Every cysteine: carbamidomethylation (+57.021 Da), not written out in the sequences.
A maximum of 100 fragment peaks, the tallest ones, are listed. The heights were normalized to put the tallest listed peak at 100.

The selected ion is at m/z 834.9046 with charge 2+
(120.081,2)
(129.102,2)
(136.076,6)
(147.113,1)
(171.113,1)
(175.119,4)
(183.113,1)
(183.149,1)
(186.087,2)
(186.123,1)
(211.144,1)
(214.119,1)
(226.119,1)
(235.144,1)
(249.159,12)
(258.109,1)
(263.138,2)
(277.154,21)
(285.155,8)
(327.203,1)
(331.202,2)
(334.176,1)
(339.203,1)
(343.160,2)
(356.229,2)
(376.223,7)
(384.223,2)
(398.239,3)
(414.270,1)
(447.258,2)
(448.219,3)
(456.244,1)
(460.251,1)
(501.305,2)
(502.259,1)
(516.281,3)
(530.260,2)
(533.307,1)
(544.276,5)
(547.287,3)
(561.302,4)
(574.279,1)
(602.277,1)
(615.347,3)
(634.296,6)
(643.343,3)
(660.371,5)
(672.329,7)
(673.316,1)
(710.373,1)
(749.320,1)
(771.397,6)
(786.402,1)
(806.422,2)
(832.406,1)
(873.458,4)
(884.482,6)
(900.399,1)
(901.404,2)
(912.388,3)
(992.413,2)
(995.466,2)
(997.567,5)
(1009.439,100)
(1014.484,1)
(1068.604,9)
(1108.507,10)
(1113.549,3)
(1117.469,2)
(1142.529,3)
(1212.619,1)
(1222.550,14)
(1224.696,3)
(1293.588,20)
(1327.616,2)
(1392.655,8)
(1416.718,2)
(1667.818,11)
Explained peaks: 175.119 (y1 +R), 634.296 (y5), 749.320 (y6 +D), 912.388 (y7 +Y), 1009.439 (y8 +P), 1108.507 (y9 +V), 1222.550 (y10 +N), 1293.588 (y11 +A), 1392.655 (y12 +V), 277.154 (b2 +IY), 376.223 (b3 +V), 447.258 (b4 +A), 561.302 (b5 +N), 660.371 (b6 +V), 992.413 (y8-NH3), 544.276 (b5-NH3), 643.343 (b6-NH3), 249.159 (a2), 533.307 (a5), 171.113 (VA internal), 186.087 (AN internal), 186.123 (NV-CO internal), 214.119 (NV internal), 235.144 (YV-CO internal), 263.138 (YV internal), 285.155 (VAN internal), 334.176 (YVA internal), 384.223 (VANV internal), 448.219 (YVAN internal), 136.076 (imm. Y)
Likeliest peptide: IYVANVPYDMQAER [99%]
PTMs: none | Chemical formula: C74H113N19O23S | Calculated mass: 1667.7977 Da | Precursor mass error: -1.9 ppm | Share of listed intensity explained: 69% | Bond coverage: 9 of 13 | Neutral mass: 1667.795 Da

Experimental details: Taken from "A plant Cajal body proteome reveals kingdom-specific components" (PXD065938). Sample: Nicotiana benthamiana. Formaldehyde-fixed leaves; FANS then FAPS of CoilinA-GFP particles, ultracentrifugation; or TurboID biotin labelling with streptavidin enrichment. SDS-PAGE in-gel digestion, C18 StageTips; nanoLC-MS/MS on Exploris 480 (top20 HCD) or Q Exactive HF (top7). The sample: material: leaf nuclear fractions and isolated Cajal bodies; extract: fluorescence-activated sorted nuclei and particles, crosslink reversed; method: label-free, Orbitrap Exploris 480, top20 HCD; pooled peak list. The sample was digested using trypsin. Note that fragments of known charge are reported as if singly charged.